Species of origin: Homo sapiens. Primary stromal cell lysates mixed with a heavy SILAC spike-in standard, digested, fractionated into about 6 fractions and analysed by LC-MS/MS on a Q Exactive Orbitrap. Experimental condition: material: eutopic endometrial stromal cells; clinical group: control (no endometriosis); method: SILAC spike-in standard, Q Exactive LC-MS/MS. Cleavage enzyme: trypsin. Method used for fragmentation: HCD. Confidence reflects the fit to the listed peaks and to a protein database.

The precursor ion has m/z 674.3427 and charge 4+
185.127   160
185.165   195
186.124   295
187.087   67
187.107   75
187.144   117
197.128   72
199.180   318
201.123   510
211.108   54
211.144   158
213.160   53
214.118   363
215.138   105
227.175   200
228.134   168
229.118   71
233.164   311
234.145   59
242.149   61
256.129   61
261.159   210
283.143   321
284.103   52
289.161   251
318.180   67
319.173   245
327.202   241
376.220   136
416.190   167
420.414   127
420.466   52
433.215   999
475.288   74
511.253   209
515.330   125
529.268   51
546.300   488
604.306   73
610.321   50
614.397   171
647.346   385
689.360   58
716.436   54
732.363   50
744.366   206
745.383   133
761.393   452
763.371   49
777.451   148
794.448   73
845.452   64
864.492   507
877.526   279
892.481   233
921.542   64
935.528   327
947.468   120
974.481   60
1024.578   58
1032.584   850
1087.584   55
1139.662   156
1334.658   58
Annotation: 433.22 [y4], 201.12 [a2], 546.30 [y5], 761.39 [y7], 647.35 [y6], 319.17 [y3], 511.25 [b5-H2O], 744.37 [y7-NH3], 416.19 [y4-NH3], 947.47 [y8], 229.12 [b2], 256.13 [b5-H2O++], 211.11 [b2-H2O], 529.27 [b5], 610.32 [b6-H2O]
First choice: EVGKDVSDEKLRDYIWNTLNSGR
Confidence: 0.90
Runners-up: -
Modifications: none; Molecular formula: C116H184N34O40; Theoretical neutral mass: 2693.3409 Da; Bond coverage: 8 of 22; Protein match: Citrate synthase, mitochondrial (CS, O75390); Protein positions: 318-340; Protein's organism: Homo sapiens; Observed mass: 2693.342 Da; Order not fixed by the main ion series: E1-V2, G3-D5, V6-I15, S21-R23